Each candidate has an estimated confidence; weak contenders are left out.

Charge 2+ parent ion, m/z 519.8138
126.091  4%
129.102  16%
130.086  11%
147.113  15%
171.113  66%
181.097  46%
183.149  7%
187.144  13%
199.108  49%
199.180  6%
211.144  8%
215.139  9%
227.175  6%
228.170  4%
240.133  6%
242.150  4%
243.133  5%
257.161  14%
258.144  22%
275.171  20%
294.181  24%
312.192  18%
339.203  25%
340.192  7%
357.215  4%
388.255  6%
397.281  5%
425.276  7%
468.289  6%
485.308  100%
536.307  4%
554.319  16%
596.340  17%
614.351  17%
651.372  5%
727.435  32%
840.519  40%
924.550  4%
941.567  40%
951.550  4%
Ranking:
1) PTLLEPLQK (0.50)
2) PTLLEPIQK (0.50)
Measured neutral mass: 1037.613 Da
Fragment annotation for the leading candidate: y1 at 147.11, y2 at 275.17, y3 at 388.26, y4 at 485.31, y5 at 614.35, y6 at 727.44, y7 at 840.52, y8 at 941.57, b2 at 199.11, b3 at 312.19, b4 at 425.28, b5 at 554.32, b6 at 651.37, y1-H2O at 129.10, y1-NH3 at 130.09, y2-H2O at 257.16, y2-NH3 at 258.14, y5-H2O at 596.34, b2-H2O at 181.10, b3-H2O at 294.18, b5-H2O at 536.31, a2 at 171.11, a4 at 397.28, internal PL-CO at 183.15, internal TL-CO at 187.14, internal LL-CO at 199.18, internal PL at 211.14, internal TL at 215.14, internal LL at 227.18, internal LQ at 242.15, internal LE at 243.13, internal PLQ at 339.20

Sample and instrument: Sample details: organism: Metallosphaera javensis; material: whole cells; treatment: none (host monoculture). Digestion protease: trypsin. Acquired on Orbitrap Exploris 480 with HCD.